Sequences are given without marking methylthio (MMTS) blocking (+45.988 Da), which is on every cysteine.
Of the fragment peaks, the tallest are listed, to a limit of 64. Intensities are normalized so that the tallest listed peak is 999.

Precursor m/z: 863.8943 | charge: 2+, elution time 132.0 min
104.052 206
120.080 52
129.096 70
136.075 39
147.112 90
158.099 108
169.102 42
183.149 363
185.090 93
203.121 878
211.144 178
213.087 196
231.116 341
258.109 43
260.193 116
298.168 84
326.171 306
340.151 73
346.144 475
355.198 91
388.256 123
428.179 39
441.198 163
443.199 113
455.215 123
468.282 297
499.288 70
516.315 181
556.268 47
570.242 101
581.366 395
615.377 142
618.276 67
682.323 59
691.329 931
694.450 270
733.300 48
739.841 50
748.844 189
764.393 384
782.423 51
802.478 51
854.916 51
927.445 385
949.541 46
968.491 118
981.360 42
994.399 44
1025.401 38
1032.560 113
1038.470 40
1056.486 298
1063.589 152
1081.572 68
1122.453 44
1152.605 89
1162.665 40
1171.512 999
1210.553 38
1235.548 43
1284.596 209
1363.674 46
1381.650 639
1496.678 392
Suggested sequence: MVDPIDEYCVQQLK (near certain)
Modifications: only the fixed ones; Elemental formula: C74H119N17O24S3; Mass error: -2.1 ppm; Explained intensity: 70%; Bonds covered: 9 of 13; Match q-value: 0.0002; Organism: Heligmosomoides polygyrus; Order taken from the database: M1-V2, Y8-V10, Q12-L13
Labelled peaks: 1171.51 = y9, 691.33 = y11^2+, 203.12 = a2, 1381.65 = y11, 346.14 = b3, 1496.68 = y12, 927.45 = y7, 183.15 = PI-28 internal, 231.12 = b2, 326.17 = DPI internal, 1056.49 = y8, 1284.60 = y10, 104.05 = Imm-M, 213.09 = DP internal, 748.84 = y12^2+, 516.32 = y4, 211.14 = PI internal, 441.20 = DPID internal, 388.26 = y3, 455.22 = PIDE internal, 443.20 = b4, 185.09 = DP-28 internal, 147.11 = y1, 499.29 = y4-17, 618.28 = PIDEY internal, 682.32 = y11-18^2+, 739.84 = y12-18^2+, 1038.47 = y8-18, 136.08 = Imm-Y

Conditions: The sample derives from Heligmosomoides polygyrus bakeri. Experimental condition: material: excretory-secretory products; time: L4 stage (6 days post infection). The sample was digested using trypsin. Measurements were performed with LTQ Orbitrap Elite as the instrument.